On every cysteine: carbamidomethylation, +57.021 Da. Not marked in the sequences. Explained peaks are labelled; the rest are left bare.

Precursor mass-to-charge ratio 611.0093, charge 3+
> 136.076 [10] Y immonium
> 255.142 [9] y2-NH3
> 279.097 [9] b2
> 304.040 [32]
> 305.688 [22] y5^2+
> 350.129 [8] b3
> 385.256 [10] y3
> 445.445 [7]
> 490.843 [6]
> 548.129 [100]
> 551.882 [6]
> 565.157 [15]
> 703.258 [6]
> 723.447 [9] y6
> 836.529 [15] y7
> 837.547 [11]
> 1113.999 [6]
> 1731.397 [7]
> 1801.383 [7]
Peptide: YDAFLASQVLIPQIPR (confidence 90%)
Mods: none; Precursor mass error: +1.1 ppm; Intensity explained: 31%; Backbone bonds with an ion: 6 of 15; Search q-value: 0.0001; Source protein: Ribosomal protein (RPL10A, A0A125YJN7); Species: Toxoplasma gondii; Observed mass: 1830.006 Da

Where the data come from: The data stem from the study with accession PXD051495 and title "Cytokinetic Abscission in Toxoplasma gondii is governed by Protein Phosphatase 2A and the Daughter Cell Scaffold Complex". The sample was obtained from Toxoplasma gondii. The study characterizes a predicted protein phosphatase 2A complex (PP2A-2) and Daughter Cell Scaffold proteins needed for cytokinetic abscission in Toxoplasma gondii tachyzoites. Co-immunoprecipitation of epitope-tagged PP2A-A2 (myc) and PP2A-C2 (Ty) from conditional knockdown strains, with the parental DiCre strain as control, was analysed by mass spectrometry to find interacting partners, in one biological replicate; the soluble input fraction was also analysed. The digest was prepared with trypsin. Instrument of acquisition: Q Exactive HF.